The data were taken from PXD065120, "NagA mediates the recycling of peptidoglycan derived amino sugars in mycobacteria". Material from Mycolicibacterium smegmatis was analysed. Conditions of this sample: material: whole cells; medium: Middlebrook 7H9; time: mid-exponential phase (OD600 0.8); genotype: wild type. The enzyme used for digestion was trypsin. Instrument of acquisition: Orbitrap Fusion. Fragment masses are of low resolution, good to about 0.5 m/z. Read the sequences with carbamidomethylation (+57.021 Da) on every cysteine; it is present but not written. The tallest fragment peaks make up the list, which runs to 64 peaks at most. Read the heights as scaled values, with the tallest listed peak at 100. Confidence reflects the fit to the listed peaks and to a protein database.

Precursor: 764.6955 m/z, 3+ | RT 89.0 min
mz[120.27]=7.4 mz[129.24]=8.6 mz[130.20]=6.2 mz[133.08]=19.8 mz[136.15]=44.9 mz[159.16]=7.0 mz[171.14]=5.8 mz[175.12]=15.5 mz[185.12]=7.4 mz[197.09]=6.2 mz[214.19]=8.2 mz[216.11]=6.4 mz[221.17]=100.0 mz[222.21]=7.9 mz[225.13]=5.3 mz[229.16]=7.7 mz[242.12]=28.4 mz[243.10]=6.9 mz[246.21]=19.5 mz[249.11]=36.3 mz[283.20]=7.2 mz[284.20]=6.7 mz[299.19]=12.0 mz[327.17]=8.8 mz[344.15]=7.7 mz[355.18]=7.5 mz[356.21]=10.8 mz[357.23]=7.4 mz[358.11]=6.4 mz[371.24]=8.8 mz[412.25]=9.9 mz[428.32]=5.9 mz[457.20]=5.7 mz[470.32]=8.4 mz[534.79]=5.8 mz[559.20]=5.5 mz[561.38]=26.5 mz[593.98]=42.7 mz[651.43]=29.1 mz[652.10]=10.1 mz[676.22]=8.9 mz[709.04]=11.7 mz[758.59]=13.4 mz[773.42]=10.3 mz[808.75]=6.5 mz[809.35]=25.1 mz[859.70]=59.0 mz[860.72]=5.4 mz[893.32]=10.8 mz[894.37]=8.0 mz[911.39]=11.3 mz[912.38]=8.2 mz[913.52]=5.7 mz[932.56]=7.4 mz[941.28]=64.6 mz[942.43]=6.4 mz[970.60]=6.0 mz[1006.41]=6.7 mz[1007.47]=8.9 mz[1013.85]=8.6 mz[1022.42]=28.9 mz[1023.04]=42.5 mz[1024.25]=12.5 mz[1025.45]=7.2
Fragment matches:
y1 +R 175.12
y4 +TVW 561.38
y6 +PD 773.42
y9(2+) +AWR 593.98
y10(2+) +D 651.43
y11(2+) +D 709.04
y12(2+) +V 758.59
y14(2+) +TT 859.70
y15(2+) +Y 941.28
y16(2+) +Y 1022.42
b2 +TF 249.11
b3 +Y 412.25
y2-NH3 344.15
a2 221.17
b5 or y5 676.22
b13(2+) or y13(2+) 809.35
immonium Y 136.15
immonium W 159.16
Candidate sequences:
- TFYYTTVDDAWRPDTVWR: 99%
Modified residues: none; Calculated monoisotopic mass: 2291.0647 Da; Precursor mass error: -0.0 ppm; Intensity explained: 56%; Backbone bonds with an ion: 10 of 17; Protein: Protease 2 (MSMEG_5839, A0R4H9)